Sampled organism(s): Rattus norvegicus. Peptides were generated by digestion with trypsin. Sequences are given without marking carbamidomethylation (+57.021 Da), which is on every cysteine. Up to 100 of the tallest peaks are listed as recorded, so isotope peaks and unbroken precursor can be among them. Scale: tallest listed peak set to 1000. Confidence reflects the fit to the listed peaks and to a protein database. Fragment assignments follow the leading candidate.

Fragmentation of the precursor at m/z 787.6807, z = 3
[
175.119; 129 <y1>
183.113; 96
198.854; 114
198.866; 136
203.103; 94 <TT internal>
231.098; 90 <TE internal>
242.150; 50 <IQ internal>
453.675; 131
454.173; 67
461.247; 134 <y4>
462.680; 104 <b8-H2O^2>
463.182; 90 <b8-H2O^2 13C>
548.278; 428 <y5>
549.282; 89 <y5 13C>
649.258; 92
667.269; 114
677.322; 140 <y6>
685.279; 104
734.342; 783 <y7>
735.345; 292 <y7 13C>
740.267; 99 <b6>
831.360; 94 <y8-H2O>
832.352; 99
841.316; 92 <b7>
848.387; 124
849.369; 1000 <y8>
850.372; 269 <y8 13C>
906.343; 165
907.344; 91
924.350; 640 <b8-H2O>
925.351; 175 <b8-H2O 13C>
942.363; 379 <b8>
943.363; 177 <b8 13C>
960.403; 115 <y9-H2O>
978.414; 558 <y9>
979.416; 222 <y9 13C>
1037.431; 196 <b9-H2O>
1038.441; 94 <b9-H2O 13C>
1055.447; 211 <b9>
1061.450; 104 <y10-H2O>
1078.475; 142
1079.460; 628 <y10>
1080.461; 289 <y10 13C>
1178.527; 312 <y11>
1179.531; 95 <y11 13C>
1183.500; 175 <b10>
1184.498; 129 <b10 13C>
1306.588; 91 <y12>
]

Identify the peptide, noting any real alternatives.
CPHTEDTTIQVTEN(deam)GESSQAR
Estimated confidence: 98%

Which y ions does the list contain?
y1, y4, y5, y6, y7, y8, y9, y10, y11 and y12.